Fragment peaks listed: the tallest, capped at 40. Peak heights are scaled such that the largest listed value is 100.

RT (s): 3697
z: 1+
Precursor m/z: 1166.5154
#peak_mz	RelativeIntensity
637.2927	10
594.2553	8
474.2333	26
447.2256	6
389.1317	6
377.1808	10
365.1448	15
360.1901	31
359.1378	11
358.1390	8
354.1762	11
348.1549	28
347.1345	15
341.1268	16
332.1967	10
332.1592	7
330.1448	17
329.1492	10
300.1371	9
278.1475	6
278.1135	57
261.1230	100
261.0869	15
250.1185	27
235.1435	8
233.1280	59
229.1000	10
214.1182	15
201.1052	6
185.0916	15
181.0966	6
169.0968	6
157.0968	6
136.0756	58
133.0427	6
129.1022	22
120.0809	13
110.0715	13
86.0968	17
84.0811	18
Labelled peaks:
136.0756 imm Y
278.1135 b2
360.1901 internal-PYV
348.1549 internal-YSP
250.1185 a2
474.2333 internal-PYVN
330.1448 internal-YSP-H2O
365.1448 b3
120.0809 imm F
377.1808 internal-YVN
329.1492 y2
447.2256 internal-SPYV
Call: NYSPYVNYF
ID confidence: high, 90%
Mods: none
Formula: C57H71N11O16
Monoisotopic mass: 1165.5080 Da
Share of listed intensity explained: 41%
Bonds covered: 3 of 8
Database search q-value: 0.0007
Protein: Probable C-mannosyltransferase DPY19L4 (DPY19L4, Q7Z388)
Species: Homo sapiens
Order taken from the database: N1-Y2, P4-N7, Y8-F9

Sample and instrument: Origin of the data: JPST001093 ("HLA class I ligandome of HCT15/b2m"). Source organism: Homo sapiens. Immunopeptidomics study profiling the HLA class I ligandome (peptides presented by HLA class I) of the colorectal cancer cell line HCT15 carrying beta-2-microglobulin (HCT15/b2m). HLA class I complexes were immunoprecipitated with the W6/32 antibody and the eluted peptides analysed by LC-MS/MS; a single run is deposited. Digestion enzyme: none used. Data acquired on Q Exactive.